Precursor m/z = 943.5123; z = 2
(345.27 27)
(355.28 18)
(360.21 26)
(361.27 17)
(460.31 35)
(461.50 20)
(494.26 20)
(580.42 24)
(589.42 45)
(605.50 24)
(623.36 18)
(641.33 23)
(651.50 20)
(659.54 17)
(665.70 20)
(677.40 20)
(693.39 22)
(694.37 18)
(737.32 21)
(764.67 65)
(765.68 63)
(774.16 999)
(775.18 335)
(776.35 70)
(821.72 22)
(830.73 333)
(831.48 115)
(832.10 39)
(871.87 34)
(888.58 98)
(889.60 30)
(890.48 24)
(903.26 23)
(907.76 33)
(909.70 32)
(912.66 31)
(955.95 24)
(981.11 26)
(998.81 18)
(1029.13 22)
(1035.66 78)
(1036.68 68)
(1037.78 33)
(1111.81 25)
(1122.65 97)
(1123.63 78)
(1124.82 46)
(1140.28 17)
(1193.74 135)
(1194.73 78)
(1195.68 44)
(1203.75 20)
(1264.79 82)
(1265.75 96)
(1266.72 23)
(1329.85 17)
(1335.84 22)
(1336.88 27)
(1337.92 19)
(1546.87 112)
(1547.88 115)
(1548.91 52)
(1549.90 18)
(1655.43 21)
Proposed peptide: LLLPNAAASFLWEDIGR
Estimated confidence: firm, 99%
Modified residues: none; Elemental formula: C88H136N22O24; Mass error: +0.1 ppm; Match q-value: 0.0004; Residues whose order the peaks leave open: P4-N5, I15-R17
Peak assignments:
y3+	345.27
y4+	460.31
y5+	589.42
b6-NH3+	605.50
a7+	665.70
b8+	764.67
y14++	774.16
y15++	830.73
y7+	888.58
y7+ 13C	889.60
y8+	1035.66
b11+	1111.81
y9+	1122.65
y9+ 13C	1123.63
y10+	1193.74
y10+ 13C	1194.73
y11+	1264.79
y12+	1335.84
y14+	1546.87
y14+ 13C	1547.88

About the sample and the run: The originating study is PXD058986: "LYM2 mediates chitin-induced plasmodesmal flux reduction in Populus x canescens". The material is from Populus tremula x Populus alba. Experimental condition: strain: INRA 717-1B4; material: leaf; extract: chitin bead affinity pull-down, SDS-PAGE gel slice in-gel tryptic digest. Protease used: trypsin. The peptides were measured on LTQ Orbitrap Velos. MS2 resolution: low (0.5 m/z tolerance).